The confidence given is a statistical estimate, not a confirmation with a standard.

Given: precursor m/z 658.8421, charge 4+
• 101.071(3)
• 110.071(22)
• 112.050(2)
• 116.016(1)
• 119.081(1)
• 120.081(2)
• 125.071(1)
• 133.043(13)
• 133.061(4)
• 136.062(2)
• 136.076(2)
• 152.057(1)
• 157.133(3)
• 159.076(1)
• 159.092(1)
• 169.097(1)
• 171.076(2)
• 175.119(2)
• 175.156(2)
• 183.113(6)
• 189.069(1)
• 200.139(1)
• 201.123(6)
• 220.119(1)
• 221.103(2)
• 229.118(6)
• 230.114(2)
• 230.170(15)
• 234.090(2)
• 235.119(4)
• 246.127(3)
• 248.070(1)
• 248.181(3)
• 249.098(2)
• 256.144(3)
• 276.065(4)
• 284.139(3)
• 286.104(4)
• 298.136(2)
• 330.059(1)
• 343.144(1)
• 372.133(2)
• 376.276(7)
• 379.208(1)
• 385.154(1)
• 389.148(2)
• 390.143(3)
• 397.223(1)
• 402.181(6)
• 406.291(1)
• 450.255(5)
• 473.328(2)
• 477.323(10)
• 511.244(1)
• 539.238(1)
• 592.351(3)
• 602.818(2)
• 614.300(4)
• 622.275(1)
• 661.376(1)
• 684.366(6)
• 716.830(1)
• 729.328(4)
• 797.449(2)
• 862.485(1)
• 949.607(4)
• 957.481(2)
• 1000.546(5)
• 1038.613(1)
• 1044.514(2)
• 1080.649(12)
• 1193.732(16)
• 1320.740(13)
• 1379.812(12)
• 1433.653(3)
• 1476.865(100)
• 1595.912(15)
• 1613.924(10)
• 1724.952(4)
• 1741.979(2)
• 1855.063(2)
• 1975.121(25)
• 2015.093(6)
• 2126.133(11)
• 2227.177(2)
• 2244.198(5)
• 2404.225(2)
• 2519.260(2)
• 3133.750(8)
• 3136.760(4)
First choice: LDC(cam)TQC(cam)LQHPWLMK(tmt)DTK(tmt) (prob. 0.99)
Modifications: carbamidomethylation on C3, carbamidomethylation on C6, a TMT 6/10/11-plex tag on K14 and a TMT 6/10/11-plex tag on K17
Elemental formula: C109[13C]8H188N28[15N]2O32S3
Precursor error: +0.6 ppm
Backbone bonds with an ion: 15 of 16
Marked peaks: 376.28 (y1 +K(tmt)), 477.32 (y2 +T), 592.35 (y3 +D), 949.61 (y4 +K(tmt)), 1080.65 (y5 +M), 1193.73 (y6 +L), 1379.81 (y7 +W), 1476.87 (y8 +P), 1613.92 (y9 +H), 1741.98 (y10 +Q), 1855.06 (y11 +L), 2015.09 (y12 +C(cam)), 2244.20 (y14 +TQ), 2404.23 (y15 +C(cam)), 2519.26 (y16 +D), 229.12 (b2 +LD), 389.15 (b3 +C(cam)), 1595.91 (y9-H2O), 1724.95 (y10-NH3), 862.49 (y10-H2O^2), 2126.13 (y13-NH3), 2227.18 (y14-NH3), 201.12 (a2), 230.11 (internal TQ), 235.12 (internal HP), 248.07 (internal DC(cam)-CO), 256.14 (internal PW-CO), 276.07 (internal DC(cam)), 284.14 (internal PW), 372.13 (internal C(cam)TQ-H2O), 379.21 (internal LQH), 390.14 (internal C(cam)TQ), 397.22 (internal PWL), 402.18 (internal QC(cam)L), 539.24 (internal C(cam)LQH), 1000.55 (internal PWLMK(tmt)D), 101.07 (imm. Q), 110.07 (imm. H), 133.04 (imm. C(cam)), 159.09 (imm. W), 230.17 (whole tag)

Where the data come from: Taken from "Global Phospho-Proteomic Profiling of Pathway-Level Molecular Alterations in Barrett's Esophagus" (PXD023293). Sampled organism(s): Homo sapiens. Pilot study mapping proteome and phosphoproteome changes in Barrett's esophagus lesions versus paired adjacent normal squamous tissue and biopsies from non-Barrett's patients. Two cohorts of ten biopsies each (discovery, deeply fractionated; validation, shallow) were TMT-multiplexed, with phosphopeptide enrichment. The enzyme used for digestion was trypsin. Run on Q Exactive HF-X. Charge deconvolution was applied to those fragments whose charge was readable.